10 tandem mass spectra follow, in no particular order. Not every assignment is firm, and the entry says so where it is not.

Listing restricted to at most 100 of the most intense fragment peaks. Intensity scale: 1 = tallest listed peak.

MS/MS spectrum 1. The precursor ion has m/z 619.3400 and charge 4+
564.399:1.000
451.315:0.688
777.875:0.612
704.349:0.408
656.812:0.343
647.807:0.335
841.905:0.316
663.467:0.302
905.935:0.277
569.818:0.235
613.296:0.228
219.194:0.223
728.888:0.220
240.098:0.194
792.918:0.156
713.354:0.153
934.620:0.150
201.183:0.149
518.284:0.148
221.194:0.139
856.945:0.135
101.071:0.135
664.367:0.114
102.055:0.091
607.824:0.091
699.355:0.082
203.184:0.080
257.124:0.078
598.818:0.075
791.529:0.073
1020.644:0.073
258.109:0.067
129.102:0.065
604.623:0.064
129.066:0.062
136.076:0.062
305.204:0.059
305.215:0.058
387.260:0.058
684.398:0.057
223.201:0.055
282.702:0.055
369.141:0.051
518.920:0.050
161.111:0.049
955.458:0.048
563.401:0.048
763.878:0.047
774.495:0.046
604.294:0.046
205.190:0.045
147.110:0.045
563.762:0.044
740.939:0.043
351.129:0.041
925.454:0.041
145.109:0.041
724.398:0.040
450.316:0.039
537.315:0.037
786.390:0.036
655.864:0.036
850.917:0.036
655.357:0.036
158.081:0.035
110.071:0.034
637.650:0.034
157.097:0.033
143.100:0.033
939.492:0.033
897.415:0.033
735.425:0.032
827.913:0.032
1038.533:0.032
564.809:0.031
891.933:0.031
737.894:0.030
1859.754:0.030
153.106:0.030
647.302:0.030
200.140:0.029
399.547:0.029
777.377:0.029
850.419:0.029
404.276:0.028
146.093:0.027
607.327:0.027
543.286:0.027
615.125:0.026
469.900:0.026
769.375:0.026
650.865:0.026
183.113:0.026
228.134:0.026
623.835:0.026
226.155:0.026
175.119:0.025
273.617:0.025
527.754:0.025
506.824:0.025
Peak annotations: none
Matches: unidentified
Observed mass: 2473.331 Da

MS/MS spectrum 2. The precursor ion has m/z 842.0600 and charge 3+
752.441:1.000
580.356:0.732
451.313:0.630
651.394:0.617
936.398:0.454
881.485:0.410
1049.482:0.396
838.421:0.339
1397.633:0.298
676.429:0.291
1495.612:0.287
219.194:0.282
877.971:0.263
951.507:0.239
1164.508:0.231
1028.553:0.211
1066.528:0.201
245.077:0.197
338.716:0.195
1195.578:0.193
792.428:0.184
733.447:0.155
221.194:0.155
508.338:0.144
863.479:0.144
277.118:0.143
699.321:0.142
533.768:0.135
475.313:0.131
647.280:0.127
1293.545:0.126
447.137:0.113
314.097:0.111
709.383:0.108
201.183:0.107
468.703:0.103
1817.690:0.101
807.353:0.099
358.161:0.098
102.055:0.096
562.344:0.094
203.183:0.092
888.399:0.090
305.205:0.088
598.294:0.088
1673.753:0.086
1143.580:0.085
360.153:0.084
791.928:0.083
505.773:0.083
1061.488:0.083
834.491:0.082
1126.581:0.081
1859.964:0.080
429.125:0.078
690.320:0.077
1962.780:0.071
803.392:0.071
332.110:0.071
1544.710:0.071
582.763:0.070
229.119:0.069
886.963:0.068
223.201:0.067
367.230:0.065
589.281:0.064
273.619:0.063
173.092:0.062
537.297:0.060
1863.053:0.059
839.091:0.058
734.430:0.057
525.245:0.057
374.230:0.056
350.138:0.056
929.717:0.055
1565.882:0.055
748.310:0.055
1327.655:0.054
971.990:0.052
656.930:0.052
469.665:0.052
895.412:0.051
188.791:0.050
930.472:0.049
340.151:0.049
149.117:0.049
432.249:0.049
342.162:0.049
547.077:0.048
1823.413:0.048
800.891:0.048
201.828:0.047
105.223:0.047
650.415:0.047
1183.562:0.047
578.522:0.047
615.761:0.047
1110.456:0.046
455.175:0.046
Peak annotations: none
Matches: no peptide assigned
Observed mass: 2523.158 Da

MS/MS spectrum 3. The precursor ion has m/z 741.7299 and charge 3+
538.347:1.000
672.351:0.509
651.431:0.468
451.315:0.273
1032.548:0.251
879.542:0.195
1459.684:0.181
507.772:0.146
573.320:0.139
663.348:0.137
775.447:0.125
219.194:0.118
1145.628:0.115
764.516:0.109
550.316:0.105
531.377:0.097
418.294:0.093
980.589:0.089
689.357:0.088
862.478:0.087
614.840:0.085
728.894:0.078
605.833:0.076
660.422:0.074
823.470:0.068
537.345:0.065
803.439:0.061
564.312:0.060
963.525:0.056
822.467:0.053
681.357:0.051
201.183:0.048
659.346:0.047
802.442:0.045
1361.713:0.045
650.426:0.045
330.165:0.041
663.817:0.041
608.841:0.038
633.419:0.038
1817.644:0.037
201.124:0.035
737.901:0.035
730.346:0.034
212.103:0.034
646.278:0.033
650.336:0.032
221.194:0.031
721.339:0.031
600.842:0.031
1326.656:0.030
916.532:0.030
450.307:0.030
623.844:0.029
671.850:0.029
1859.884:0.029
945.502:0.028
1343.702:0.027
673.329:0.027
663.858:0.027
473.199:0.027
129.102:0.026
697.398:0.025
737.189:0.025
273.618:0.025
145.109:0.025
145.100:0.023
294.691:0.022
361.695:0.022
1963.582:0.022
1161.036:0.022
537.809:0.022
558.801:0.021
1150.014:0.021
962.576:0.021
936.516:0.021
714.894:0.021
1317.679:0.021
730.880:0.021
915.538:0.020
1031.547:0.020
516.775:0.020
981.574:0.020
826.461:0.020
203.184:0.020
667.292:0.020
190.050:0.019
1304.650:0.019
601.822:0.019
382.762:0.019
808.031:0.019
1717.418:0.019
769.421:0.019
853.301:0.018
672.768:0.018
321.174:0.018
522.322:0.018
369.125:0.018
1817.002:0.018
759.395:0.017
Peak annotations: 451.315 [y1 +K[+304.2054]], 538.347 [y2 +S], 651.431 [y3 +L], 764.516 [y4 +L], 382.762 [y4^2], 879.542 [y5 +D], 980.589 [y6 +T], 1361.713 [y9 +TS[+79.9663]L], 681.357 [y9^2], 418.294 [b1 +[+304.2054]-L], 531.377 [b2 +L], 660.422 [b3 +E], 775.447 [b4 +D], 862.478 [b5 +S], 963.525 [b6 +T], 1459.684 [b10], 633.419 [y3-H2O], 962.576 [y6-H2O], 1343.702 [y9-H2O], 672.351 [y9-H2O^2], 1032.548 [b7-H3PO4], 1145.628 [b8-H3PO4], 1326.656 [b9-H2O], 201.124 [internal LS], 330.165 [internal LTD]
Matches:
* [+304.2054]-LLEDSTS[+79.9663]LTDLLSK[+304.2054] - strong, 85%
* [+304.2054]-LLEDS[+79.9663]TSLTDLLSK[+304.2054] - very weak, 10%
These differ only in where the modification sits.
Formula: C80[13C]14H164N21[15N]2O35P; Observed mass: 2222.168 Da

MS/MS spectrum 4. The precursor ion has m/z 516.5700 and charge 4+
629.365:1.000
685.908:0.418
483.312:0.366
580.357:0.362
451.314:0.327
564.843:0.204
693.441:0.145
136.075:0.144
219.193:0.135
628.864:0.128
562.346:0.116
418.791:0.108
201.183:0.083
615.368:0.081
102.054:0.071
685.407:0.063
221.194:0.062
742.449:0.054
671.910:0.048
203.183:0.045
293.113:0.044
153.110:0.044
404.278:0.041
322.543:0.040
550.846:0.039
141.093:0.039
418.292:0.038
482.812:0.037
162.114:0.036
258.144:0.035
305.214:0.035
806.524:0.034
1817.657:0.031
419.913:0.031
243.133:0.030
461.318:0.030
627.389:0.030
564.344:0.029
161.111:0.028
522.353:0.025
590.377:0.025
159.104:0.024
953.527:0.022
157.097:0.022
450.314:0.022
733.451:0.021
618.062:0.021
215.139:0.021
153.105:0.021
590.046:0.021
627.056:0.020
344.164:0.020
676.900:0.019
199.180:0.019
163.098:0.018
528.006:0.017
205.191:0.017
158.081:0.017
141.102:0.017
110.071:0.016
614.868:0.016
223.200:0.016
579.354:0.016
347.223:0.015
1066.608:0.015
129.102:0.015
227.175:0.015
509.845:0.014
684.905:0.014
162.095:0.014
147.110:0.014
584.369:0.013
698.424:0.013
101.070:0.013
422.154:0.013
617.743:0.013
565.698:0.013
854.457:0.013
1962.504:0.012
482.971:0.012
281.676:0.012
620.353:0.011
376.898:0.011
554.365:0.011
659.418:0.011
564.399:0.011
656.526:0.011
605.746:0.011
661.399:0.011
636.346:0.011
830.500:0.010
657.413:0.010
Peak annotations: 451.314 [y1 +K[+304.2054]], 580.357 [y2 +Q[+0.9840]], 693.441 [y3 +L], 347.223 [y3^2], 806.524 [y4 +L], 404.278 [b1 +[+304.2054]-V], 418.791 [b2^2 +K[+304.2054]], 483.312 [b3^2 +E], 564.843 [b4^2 +Y], 629.365 [b5^2 +E], 685.908 [b6^2 +L], 742.449 [b7^2 +L], 562.346 [y2-H2O], 620.353 [b5-H2O^2], 676.900 [b6-H2O^2], 733.451 [b7-H2O^2], 199.180 [internal LL-CO], 215.139 [internal EL-CO], 227.175 [internal LL], 243.133 [internal EL], 293.113 [internal EY], 422.154 [internal EYE], 854.457 [internal K[+304.2054]EYE], 102.054 [immonium E], 136.075 [immonium Y], 305.214 [cleaved tag]
Matches:
* [+304.2054]-VK[+304.2054]EYELLQ[+0.9840]K[+304.2054] - strong, 90%
Formula: C74[13C]21H159N20[15N]3O26; Observed mass: 2062.251 Da

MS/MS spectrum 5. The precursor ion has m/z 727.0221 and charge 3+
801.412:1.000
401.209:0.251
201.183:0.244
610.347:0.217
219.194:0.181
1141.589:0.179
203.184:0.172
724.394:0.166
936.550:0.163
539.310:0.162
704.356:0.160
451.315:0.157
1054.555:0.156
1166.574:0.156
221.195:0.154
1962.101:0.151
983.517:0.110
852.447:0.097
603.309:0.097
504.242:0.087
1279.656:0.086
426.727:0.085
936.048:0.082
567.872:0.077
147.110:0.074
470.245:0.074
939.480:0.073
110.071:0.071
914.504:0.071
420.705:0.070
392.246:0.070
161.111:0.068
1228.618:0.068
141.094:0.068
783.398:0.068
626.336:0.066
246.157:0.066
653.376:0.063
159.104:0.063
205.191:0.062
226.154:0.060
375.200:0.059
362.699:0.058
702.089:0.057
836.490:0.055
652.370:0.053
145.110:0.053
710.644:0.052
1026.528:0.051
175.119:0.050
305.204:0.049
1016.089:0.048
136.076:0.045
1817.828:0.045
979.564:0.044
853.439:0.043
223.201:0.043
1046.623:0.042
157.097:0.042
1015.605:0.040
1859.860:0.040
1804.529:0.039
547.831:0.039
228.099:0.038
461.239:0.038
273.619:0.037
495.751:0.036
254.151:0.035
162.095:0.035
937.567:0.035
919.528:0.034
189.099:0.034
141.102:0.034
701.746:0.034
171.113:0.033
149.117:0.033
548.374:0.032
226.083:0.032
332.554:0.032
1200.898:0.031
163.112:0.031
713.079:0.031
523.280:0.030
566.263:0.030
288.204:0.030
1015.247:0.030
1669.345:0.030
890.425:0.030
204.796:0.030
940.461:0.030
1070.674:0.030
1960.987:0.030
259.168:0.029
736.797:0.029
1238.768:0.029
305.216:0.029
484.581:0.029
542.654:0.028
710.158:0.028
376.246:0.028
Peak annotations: 175.119 [y1 +R], 246.157 [y2 +A], 375.200 [y3 +E], 504.242 [y4 +E], 603.309 [y5 +V], 704.356 [y6 +T], 801.412 [y7 +P], 401.209 [y7^2], 914.504 [y8 +L], 392.246 [b1 +[+304.2054]-S], 539.310 [b2 +F], 610.347 [b3 +A], 724.394 [b4 +N], 852.447 [b5 +Q], 939.480 [b6 +S], 1026.528 [b7 +S], 783.398 [y7-H2O], 983.517 [y9-H3PO4], 1054.555 [y10-H3PO4], 1141.589 [y11-H3PO4], 1228.618 [y12-H3PO4], 1166.574 [b9-H3PO4], 1279.656 [b10-H3PO4], 305.216 [cleaved tag], 853.439 [b5 13C]
Matches:
* [+304.2054]-SFANQSSAS[+79.9663]LPTVEEAR via the M+1 peak - very strong, 99%
Formula: C82[13C]7H145N25[15N]O35P; Observed mass: 2178.044 Da (M+1 peak)

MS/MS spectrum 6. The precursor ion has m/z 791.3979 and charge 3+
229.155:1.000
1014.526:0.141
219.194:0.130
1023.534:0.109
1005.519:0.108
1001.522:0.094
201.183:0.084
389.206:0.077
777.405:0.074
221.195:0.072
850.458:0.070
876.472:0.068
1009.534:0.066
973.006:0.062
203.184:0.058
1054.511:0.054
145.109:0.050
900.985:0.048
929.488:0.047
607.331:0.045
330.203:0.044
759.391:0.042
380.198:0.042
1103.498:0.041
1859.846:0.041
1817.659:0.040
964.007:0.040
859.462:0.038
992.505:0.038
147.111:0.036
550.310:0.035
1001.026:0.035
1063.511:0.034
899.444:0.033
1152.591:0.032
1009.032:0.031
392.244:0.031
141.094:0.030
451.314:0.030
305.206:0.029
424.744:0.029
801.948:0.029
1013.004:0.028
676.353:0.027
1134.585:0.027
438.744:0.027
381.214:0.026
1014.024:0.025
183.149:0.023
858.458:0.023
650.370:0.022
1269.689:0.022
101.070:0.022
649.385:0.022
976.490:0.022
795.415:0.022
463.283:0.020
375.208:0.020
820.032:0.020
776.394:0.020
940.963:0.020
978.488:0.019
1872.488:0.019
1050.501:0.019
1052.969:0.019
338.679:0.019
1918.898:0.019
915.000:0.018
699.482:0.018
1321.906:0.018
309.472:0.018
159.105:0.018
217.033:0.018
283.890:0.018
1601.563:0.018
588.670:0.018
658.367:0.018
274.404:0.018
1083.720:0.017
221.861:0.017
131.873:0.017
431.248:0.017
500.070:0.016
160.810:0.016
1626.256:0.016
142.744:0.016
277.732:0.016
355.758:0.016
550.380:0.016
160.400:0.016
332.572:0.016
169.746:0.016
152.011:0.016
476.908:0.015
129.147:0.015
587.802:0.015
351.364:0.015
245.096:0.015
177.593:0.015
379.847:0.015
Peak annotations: 229.155 [y2 +PI], 330.203 [y3 +T], 1269.689 [y9], 392.244 [b1 +[+304.2054]-S], 463.283 [b2 +A], 550.310 [b3 +S], 607.331 [b4 +G], 1103.498 [b8], 899.444 [b11^2 +FK[+304.2054]D], 978.488 [b13^2 +TG], 676.353 [b5-H3PO4], 777.405 [b6-H3PO4], 876.472 [b7-H3PO4], 1005.519 [b8-H3PO4], 1152.591 [b9-H3PO4], 850.458 [b11-H3PO4^2], 900.985 [b12-H3PO4^2], 940.963 [b12-H2O^2], 929.488 [b13-H3PO4^2], 973.006 [b14-H3PO4^2], 1013.004 [b14-H2O^2], 1023.534 [b15-H3PO4^2], 1063.511 [b15-H2O^2], 649.385 [internal K[+304.2054]DT]
Matches:
* [+304.2054]-SASGS[+79.9663]TVEFK[+304.2054]DTGSTPI - strong, 85%
* [+304.2054]-SASGST[+79.9663]VEFK[+304.2054]DTGSTPI - very weak, 10%
These differ only in where the modification sits.
Formula: C85[13C]14H163N24[15N]2O38P; Observed mass: 2371.172 Da

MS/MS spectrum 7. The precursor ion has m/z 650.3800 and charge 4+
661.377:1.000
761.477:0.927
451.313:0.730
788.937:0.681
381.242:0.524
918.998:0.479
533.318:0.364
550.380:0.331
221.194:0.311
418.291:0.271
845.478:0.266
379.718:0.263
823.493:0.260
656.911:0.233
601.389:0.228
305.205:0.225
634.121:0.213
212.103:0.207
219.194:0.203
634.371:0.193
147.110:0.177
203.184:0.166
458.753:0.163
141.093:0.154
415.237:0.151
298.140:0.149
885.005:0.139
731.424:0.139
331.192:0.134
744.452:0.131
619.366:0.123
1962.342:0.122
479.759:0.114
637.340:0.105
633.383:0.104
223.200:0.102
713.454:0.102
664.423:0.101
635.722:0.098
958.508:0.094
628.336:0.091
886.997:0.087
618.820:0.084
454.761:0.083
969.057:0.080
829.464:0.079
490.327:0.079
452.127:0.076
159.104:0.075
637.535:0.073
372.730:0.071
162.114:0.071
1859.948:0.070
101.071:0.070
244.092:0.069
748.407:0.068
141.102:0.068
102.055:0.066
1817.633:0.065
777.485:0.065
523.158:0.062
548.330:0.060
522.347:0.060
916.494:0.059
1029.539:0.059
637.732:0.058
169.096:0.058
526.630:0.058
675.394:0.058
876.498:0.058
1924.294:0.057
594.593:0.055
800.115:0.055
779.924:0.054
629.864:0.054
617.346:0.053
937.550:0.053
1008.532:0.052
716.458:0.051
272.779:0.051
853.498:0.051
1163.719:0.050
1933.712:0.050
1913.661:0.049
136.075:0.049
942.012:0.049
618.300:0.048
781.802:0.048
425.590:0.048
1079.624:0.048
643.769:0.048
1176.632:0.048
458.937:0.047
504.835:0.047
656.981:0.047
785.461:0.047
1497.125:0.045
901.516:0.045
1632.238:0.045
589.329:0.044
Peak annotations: 451.313 [y1 +K[+304.2054]], 550.380 [y2 +V], 664.423 [y3 +N], 761.477 [y4 +P], 381.242 [y4^2], 454.761 [y5^2 +M[+15.9949]], 885.005 [y10^2], 969.057 [y12^2 +PA], 418.291 [b1 +[+304.2054]-I], 533.318 [b2 +D], 661.377 [b3 +Q], 829.464 [b5 +PA], 958.508 [b6 +E], 1029.539 [b7 +A], 731.424 [b8^2 +K[+304.2054]], 788.937 [b9^2 +D], 845.478 [b10^2 +I], 918.998 [b11^2 +M[+15.9949]], 744.452 [y4-NH3], 372.730 [y4-NH3^2], 876.498 [y10-NH3^2], 779.924 [b9-H2O^2], 633.383 [a3], 634.121 [p-CH4SO^4], 141.102 [internal PA-CO], 169.096 [internal PA], 212.103 [internal PN], 244.092 [internal DQ], 298.140 [internal PAE], 548.330 [internal K[+304.2054]D], 619.366 [internal AK[+304.2054]D], 748.407 [internal EAK[+304.2054]D], 916.494 [internal PAEAK[+304.2054]D], 101.071 [immonium Q], 102.055 [immonium E], 305.205 [cleaved tag], 634.371 [p-CH4SO^4 13C]
Matches:
* [+304.2054]-IDQPAEAK[+304.2054]DIM[+15.9949]PNVK[+304.2054] via the M+1 peak - strong, 90%
Formula: C93[13C]21H193N28[15N]3O34S; Observed mass: 2597.491 Da (M+1 peak)

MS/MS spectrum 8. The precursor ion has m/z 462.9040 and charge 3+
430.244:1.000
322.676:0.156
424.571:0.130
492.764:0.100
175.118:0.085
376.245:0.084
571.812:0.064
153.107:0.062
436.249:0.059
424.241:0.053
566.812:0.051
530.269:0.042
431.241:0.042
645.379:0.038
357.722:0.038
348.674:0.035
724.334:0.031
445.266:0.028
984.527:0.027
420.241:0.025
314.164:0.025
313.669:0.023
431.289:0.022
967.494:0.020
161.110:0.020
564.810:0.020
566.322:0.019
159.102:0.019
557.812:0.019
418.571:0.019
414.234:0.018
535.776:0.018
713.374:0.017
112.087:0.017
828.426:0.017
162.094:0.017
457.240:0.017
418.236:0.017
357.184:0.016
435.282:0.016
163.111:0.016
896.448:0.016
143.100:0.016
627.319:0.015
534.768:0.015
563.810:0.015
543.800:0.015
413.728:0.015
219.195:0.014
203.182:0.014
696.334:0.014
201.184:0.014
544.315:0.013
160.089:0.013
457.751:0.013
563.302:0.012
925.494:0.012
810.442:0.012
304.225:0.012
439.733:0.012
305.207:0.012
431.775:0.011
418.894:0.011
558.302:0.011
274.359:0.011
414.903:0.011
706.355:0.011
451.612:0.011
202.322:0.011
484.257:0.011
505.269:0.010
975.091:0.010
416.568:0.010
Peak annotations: 175.118 [y1 +R], 322.676 [y5^2], 376.245 [b1 +[+304.2054]-A], 530.269 [y4-NH3], 627.319 [y5-NH3], 313.669 [y5-H2O^2], 314.164 [y5-NH3^2], 713.374 [y6-H3PO4], 357.184 [y6-H3PO4^2], 413.728 [y7-H3PO4^2], 445.266 [b2-H2O], 645.379 [b4-H3PO4], 557.812 [b8-H3PO4^2], 435.282 [a2], 430.244 [p-H3PO4^3], 457.240 [p-NH3^3], 112.087 [immonium R-NH3], 305.207 [cleaved tag]
Matches:
* [+304.2054]-ASLS[+79.9663]PSRER - very strong, 98%
Formula: C47[13C]7H96N18[15N]O21P; Observed mass: 1385.690 Da

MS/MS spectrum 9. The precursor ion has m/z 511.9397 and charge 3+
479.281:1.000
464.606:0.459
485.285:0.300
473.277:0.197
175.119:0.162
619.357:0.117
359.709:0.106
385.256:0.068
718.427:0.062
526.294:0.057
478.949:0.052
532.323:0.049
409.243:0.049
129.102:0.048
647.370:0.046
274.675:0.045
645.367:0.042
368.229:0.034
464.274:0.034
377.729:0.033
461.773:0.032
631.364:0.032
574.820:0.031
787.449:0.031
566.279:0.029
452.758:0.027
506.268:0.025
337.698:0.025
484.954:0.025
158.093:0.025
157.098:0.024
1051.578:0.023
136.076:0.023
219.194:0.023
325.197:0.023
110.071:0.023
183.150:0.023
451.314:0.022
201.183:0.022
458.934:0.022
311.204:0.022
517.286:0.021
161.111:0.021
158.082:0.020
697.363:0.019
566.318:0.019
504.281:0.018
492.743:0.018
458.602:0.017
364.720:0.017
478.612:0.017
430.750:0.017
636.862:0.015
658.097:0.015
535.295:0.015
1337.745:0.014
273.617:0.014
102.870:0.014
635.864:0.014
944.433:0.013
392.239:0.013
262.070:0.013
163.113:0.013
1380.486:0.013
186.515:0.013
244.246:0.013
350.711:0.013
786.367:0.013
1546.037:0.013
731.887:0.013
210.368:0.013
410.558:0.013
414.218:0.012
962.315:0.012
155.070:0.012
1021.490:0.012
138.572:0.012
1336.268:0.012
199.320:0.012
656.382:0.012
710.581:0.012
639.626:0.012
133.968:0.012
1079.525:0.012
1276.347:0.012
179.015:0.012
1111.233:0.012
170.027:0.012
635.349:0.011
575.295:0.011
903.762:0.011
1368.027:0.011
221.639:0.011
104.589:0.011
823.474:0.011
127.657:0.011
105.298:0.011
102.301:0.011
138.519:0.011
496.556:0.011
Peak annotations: 175.119 [y1 +R], 385.256 [y3 +PL], 532.323 [y4 +F], 619.357 [y5 +S], 718.427 [y6 +V], 359.709 [y6^2], 392.239 [b1 +[+304.2054]-S], 274.675 [b2^2 +R], 325.197 [b3^2 +T], 575.295 [b7^2], 158.093 [y1-NH3], 368.229 [y3-NH3], 350.711 [y6-H2O^2], 787.449 [y7-H3PO4], 631.364 [b3-H2O], 409.243 [b5-H3PO4^2], 452.758 [b6-H3PO4^2], 492.743 [b6-H2O^2], 1051.578 [b7-H3PO4], 526.294 [b7-H3PO4^2], 566.279 [b7-H2O^2], 574.820 [b8-H3PO4^2], 479.281 [p-H3PO4^3], 506.268 [p-NH3^3]
Matches:
* [+304.2054]-SRTS[+79.9663]VSFPLR - strong, 95%
Formula: C57[13C]7H109N19[15N]O21P; Observed mass: 1532.797 Da

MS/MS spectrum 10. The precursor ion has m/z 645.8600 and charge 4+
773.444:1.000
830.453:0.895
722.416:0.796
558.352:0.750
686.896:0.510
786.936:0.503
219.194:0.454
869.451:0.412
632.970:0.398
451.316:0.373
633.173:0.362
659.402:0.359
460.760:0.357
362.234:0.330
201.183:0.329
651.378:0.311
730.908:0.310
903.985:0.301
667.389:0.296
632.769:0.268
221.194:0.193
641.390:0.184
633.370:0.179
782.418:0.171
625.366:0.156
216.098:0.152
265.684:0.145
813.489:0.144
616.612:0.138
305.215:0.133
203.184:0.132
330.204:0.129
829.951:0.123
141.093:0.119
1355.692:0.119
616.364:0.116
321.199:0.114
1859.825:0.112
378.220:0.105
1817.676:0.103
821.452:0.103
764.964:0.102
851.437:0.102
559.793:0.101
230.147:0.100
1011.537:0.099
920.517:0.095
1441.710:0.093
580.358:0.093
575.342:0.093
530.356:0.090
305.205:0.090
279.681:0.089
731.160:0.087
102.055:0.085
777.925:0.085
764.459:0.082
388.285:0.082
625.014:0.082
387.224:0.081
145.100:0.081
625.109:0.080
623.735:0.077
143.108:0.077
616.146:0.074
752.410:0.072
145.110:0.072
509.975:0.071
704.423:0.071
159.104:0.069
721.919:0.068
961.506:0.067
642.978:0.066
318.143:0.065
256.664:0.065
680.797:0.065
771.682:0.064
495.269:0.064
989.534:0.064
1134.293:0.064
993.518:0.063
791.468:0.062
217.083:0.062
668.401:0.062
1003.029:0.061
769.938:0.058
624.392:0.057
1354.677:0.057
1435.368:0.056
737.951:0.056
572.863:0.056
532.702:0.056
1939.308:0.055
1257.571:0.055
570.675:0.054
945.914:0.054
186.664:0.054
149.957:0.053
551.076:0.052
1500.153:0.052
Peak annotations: 451.316 [y1 +K[+304.2054]], 580.358 [y2 +E], 667.389 [y3 +S], 782.418 [y4 +D], 869.451 [y5 +S], 651.378 [y6^2 +K[+304.2054]], 686.896 [y7^2 +A], 722.416 [y8^2 +A], 786.936 [y9^2 +E], 830.453 [y10^2 +S], 903.985 [y11^2 +F], 1011.537 [y13^2 +TN], 362.234 [b1 +[+304.2054]-G], 558.352 [b3 +PV], 659.402 [b4 +T], 773.444 [b5 +N], 920.517 [b6 +F], 851.437 [y5-H2O], 777.925 [y9-H2O^2], 821.452 [y10-H2O^2], 641.390 [b4-H2O], 989.534 [b7-H2O], 530.356 [a3], 216.098 [internal TN], 217.083 [internal SE], 704.423 [internal EAAK[+304.2054]], 102.055 [immonium E], 305.215 [cleaved tag], 668.401 [y3 13C]
Matches:
* [+304.2054]-GPVTNFSEAAK[+304.2054]SDSEK[+304.2054] via the M+1 peak - very strong, 99%
Formula: C91[13C]21H183N28[15N]3O37; Observed mass: 2579.411 Da (M+1 peak)

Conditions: Biological source: Phaeodactylum tricornutum. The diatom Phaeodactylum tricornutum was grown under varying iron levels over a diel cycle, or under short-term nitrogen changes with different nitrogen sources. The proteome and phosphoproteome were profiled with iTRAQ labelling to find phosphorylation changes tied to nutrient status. Which instrument? LTQ Orbitrap Velos.